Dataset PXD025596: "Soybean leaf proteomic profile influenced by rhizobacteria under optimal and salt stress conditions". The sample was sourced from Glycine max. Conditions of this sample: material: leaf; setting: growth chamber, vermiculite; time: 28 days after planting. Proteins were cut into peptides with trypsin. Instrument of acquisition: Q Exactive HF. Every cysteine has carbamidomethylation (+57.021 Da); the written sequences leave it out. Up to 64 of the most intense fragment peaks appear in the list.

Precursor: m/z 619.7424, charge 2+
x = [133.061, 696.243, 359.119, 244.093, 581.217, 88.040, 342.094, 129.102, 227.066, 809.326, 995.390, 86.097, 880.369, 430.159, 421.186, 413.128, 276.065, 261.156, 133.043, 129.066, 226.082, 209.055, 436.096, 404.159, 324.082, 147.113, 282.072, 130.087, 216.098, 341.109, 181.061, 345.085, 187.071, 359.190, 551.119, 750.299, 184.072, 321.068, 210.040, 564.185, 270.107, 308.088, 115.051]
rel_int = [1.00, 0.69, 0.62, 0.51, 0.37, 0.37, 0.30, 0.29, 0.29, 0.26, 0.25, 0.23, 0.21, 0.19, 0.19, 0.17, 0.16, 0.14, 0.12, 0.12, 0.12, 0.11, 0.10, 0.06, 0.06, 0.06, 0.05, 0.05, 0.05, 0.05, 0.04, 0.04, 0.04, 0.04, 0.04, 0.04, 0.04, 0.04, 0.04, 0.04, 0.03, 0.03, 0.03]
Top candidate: DQDAIDCCNK
Confidence in the match: very strong, 99%
Alternative assignments: none
PTMs: only the fixed ones
Molecular formula: C46H75N15O21S2
Precursor mass error: -0.1 ppm
Matched intensity: 78%
Bond coverage: 8 of 9
Order not fixed by the main ion series: D1-Q2
Identified fragments:
  147.113 y1
  261.156 y2
  421.186 y3
  581.217 y4
  696.243 y5
  809.326 y6
  880.369 y7
  995.390 y8
  244.093 b2
  359.119 b3
  430.159 b4
  129.102 y1-H2O
  130.087 y1-NH3
  404.159 y3-NH3
  564.185 y4-NH3
  226.082 b2-H2O
  227.066 b2-NH3
  341.109 b3-H2O
  342.094 b3-NH3
  413.128 b4-NH3
  88.040 a1
  216.098 a2
  187.071 internal-DA
  276.065 internal-DC
  321.068 internal-CC
  436.096 internal-DCC
  86.097 imm. L/I
  133.043 imm. C(cam)